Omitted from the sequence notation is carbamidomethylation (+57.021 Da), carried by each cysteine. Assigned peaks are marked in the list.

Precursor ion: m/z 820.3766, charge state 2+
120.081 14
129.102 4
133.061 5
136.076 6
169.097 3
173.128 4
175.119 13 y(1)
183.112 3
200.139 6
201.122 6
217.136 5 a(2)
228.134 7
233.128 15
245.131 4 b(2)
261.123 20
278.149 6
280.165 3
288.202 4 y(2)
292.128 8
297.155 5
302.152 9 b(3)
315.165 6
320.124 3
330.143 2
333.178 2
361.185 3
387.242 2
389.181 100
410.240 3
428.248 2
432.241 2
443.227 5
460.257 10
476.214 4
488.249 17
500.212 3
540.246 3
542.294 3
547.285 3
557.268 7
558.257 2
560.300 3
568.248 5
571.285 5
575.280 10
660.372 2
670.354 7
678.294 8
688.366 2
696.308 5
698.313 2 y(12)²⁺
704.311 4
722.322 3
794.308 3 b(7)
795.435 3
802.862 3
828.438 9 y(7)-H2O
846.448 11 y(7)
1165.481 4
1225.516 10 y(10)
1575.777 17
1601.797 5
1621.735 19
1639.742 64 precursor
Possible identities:
#1 IMGIPEDEQMGLLR plus a calcium ion in place of two protons (+37.947 Da), site not determined - weak, 40%
Observed mass: 1638.739 Da

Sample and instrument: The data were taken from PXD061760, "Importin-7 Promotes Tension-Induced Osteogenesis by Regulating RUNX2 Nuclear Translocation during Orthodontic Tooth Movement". The sample was obtained from Rattus norvegicus. Sample conditions: material: bone marrow mesenchymal stem cells (lysate); pull-down: anti-IPO7 antibody; extract: immunoprecipitate. Enzymatic digestion was performed using trypsin. Recorded on Q Exactive. Peaks come from MaxQuant's processed lists, in which most multiply charged fragments are given as 1+.